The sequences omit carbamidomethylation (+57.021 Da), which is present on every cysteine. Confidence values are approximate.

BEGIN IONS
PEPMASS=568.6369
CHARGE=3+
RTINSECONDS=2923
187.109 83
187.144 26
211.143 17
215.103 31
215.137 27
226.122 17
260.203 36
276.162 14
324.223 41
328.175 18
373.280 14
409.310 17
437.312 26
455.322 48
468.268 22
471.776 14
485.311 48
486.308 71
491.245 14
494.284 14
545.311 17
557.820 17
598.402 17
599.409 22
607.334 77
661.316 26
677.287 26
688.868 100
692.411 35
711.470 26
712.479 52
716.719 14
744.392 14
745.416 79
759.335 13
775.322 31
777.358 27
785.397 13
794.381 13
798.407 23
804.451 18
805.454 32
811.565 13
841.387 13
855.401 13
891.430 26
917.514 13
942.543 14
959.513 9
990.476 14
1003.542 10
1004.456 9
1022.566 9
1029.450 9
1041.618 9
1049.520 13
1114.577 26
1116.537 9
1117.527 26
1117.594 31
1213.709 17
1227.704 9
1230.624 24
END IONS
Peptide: DVLYVGDHIFGDILK
Match confidence: confident, 99%
Formula: C80H122N18O23
Monoisotopic mass: 1702.8930 Da
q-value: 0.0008
Measured neutral mass: 1702.889 Da
Order not shown by the fragments: D1-V2, G6-D7, H8-I9, F10-D12, I13-K15
Fragment assignments:
m/z 688.87: y12++
m/z 187.11: a2
m/z 745.42: y13++
m/z 607.33: y11++
m/z 692.41: y6
m/z 215.10: b2
m/z 1114.58: y10
m/z 187.14: y3++
m/z 942.54: y8
m/z 373.28: y3
m/z 471.78: y8++
m/z 491.25: b4

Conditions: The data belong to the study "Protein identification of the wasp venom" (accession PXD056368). The sample: organism: Vespa mandarinia; material: venom sac (female wasp); extract: acetone-precipitated protein, SDS-PAGE in-gel tryptic digest. The digesting enzyme was trypsin. Spectrometer: TripleTOF 5600+.